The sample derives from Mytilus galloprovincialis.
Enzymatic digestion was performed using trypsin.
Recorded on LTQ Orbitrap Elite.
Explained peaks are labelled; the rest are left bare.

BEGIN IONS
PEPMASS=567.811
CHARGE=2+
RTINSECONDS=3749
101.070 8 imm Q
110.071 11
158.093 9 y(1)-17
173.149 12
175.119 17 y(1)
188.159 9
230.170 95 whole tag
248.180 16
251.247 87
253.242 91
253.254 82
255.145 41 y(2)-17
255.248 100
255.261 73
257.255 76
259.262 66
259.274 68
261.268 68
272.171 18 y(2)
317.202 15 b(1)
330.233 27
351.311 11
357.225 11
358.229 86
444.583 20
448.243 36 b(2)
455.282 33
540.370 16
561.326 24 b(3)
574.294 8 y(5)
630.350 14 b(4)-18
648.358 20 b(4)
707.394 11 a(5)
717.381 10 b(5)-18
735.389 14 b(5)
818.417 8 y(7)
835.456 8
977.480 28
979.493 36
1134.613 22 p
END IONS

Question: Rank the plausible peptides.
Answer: [TMT6plex]-SMISSQPR (confidence 0.99)

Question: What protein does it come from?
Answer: Uncharacterized protein (MGAL_10B022747, A0A8B6CYJ1), residues 81 to 88.

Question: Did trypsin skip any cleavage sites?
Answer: Missed sites: 0.

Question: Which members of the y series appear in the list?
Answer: y1, y2, y5 and y7.